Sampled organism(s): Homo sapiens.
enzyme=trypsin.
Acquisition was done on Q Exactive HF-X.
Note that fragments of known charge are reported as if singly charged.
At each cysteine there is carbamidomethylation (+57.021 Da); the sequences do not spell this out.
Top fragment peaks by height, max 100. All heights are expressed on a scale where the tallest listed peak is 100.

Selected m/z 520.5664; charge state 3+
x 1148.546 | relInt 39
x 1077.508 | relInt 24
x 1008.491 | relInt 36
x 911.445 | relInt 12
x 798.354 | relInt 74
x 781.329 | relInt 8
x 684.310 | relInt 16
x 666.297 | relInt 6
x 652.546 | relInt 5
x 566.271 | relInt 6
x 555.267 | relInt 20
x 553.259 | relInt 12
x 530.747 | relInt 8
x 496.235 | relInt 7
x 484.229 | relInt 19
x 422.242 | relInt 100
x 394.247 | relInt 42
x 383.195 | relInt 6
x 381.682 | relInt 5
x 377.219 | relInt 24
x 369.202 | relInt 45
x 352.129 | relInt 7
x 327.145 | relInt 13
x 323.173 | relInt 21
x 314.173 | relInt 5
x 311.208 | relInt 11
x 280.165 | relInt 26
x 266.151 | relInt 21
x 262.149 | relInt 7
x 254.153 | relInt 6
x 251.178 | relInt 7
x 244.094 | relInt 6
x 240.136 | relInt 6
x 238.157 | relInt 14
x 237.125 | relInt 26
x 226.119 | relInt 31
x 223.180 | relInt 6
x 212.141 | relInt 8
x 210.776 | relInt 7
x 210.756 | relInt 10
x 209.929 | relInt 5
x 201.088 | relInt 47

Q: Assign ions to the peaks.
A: 369.202 y3 +GHR | 484.229 y4 +D | 555.267 y5 +A | 684.310 y6 +E | 798.354 y7 +N | 911.445 y8 +L | 1008.491 y9 +P | 201.088 b2 +AE | 314.173 b3 +L | 666.297 y6-H2O | 781.329 y7-NH3 | 496.235 y9-NH3++ | 1077.508 y10-H3PO4 | 1148.546 y11-H3PO4 | 244.094 internal-NE | 352.129 internal-LAS(ph)

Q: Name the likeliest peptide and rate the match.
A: AELAS(ph)PLNEADGHR (confidence 99%)

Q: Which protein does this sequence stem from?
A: BBSome complex member BBS2 (BBS2, Q9BXC9), residues 361 to 374.